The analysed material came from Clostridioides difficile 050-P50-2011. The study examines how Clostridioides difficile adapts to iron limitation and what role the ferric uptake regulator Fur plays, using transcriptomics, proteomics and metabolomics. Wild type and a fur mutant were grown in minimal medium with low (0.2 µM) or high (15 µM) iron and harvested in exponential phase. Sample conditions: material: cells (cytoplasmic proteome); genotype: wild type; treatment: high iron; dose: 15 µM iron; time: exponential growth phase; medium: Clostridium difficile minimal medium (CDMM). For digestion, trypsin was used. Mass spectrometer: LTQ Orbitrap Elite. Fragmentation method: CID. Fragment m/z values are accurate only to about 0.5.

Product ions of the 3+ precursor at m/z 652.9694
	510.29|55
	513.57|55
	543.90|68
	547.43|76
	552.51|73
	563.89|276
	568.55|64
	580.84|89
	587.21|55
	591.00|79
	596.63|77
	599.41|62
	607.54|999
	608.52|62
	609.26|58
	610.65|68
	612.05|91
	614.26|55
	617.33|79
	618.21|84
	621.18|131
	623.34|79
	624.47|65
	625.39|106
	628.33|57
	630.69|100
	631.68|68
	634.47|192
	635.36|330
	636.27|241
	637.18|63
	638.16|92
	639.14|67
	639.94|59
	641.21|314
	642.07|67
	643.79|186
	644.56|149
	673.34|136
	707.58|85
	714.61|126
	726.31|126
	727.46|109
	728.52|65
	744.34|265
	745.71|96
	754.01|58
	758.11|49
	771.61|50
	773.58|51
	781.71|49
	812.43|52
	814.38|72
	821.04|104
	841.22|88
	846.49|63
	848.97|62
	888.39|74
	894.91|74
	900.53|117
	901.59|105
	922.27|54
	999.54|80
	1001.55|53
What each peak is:
| m/z | ion |
|---|---|
| 510.29 | y4 |
| 563.89 | y9^2 |
| 607.54 | y10^2 |
| 673.34 | y5 |
| 707.58 | y12^2 |
| 726.31 | b7-18 |
| 744.34 | b7 |
| 821.04 | y14^2 |
Proposed peptide: NSDLNTVSPQDLYDGYR (prob. 99%)
Theoretical neutral mass: 1955.8861 Da; Precursor mass error: +0.1 ppm; Matched intensity: 29%; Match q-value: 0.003; Precursor neutral mass: 1955.886 Da